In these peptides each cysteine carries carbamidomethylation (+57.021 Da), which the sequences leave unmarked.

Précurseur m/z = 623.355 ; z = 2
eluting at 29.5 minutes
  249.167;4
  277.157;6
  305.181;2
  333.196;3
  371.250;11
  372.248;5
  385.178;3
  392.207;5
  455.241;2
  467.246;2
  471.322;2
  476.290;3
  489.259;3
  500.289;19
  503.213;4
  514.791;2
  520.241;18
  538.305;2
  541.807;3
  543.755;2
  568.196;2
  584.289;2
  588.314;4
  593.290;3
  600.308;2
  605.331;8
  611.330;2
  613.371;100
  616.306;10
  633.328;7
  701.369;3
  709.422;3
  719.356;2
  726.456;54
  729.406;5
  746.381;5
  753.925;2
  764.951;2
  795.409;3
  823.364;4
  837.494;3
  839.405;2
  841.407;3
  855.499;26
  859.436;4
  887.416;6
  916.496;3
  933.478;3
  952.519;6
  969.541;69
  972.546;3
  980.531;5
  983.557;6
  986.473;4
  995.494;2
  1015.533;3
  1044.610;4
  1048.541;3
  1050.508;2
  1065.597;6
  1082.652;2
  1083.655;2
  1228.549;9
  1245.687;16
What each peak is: 500.289 y4 | 613.371 y5 +L | 726.456 y6 +I | 855.499 y7 +E | 969.541 y8 +N | 277.157 b2 +YL | 520.241 b4 +NE | 633.328 b5 +I | 709.422 y6-17 | 837.494 y7-18 | 952.519 y8-17 | 1065.597 y9-17 | 503.213 b4-17 | 616.306 b5-17 | 605.331 a5 | 1245.687 p
Candidates, best first:
- YLNEILEPVR (confidence 90%)
Modified residues: none
Elemental formula: C57H92N14O17
Theoretical neutral mass: 1244.6765 Da
Intensity explained: 69%
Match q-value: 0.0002
Order not shown by the fragments: Y1-L2, E7-R10

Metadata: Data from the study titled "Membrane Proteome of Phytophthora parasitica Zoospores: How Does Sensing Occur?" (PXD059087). This sample is of Phytophthora nicotianae origin. Recorded for this sample: material: zoospore flagella membrane fraction; time: zoospore stage; medium: V8 liquid medium, then 2% water agar for 7 days, zoospores released in water; extract: membrane-enriched (Mem-PER), SDS-PAGE gel band in-gel tryptic digest. Proteolysis was carried out with trypsin. The experiment used timsTOF Pro as its mass spectrometer.